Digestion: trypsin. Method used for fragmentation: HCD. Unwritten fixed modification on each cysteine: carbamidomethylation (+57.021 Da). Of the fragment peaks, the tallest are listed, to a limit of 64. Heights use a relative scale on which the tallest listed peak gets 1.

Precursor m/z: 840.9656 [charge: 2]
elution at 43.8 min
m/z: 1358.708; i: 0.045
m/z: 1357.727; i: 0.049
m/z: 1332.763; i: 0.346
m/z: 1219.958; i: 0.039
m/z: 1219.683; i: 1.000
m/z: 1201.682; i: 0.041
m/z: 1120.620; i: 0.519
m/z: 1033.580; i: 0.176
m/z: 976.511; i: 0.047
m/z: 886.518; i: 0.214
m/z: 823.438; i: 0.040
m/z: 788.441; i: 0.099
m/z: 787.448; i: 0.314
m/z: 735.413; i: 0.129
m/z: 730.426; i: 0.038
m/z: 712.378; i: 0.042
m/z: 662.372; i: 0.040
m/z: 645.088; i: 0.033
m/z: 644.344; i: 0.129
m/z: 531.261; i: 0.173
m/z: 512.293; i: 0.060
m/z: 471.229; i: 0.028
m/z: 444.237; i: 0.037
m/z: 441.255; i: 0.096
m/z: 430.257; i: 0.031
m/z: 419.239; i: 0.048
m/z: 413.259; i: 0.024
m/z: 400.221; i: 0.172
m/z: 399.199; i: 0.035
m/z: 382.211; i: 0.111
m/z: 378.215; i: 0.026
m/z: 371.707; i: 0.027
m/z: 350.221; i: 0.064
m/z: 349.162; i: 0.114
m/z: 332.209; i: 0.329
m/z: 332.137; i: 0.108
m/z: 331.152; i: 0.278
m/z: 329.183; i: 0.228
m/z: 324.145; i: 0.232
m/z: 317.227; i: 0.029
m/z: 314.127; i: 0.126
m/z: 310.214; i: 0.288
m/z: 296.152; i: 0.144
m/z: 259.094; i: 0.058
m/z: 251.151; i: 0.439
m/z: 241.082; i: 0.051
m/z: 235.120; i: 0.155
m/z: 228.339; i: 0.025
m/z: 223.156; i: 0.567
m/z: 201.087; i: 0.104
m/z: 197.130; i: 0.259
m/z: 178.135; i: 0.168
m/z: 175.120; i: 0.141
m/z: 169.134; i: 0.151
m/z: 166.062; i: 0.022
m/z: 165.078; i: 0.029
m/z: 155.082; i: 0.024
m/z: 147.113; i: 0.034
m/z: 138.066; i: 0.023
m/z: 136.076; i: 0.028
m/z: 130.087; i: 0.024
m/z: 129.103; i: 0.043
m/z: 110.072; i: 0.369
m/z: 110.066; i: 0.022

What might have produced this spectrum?
NPHIVSFVGNQVTIR (0.99)

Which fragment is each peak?
110.07 (imm H) | 175.12 (y(1)) | 223.16 (int(HI-CO)) | 235.12 (int(PH)) | 251.15 (int(HI)) | 329.18 (int(QVT)) | 331.15 (b(3)-H2O) | 332.14 (b(3)-NH3) | 349.16 (b(3)) | 350.22 (int(HIV)) | 399.20 (int(VGNQ)) | 444.24 (b(4)-H2O) | 730.43 (y(6)) | 735.41 (y(13)++) | 787.45 (y(7)) | 886.52 (y(8)) | 1033.58 (y(9)) | 1120.62 (y(10)) | 1201.68 (y(11)-H2O) | 1219.68 (y(11)) | 1332.76 (y(12))

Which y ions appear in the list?
y1, y6, y7, y8, y9, y10, y11, y12 and y13.

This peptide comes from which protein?
Intraflagellar transport protein 80 homolog (IFT80, Q9P2H3), residues 560 to 574.

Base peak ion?
What appears at m/z 1219.683 is y(11), namely the last 11 residues (VSFVGNQVTIR), charge 1+.

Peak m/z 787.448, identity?
It is y(7) at m/z 787.448: the last 7 residues (GNQVTIR), charge 1+.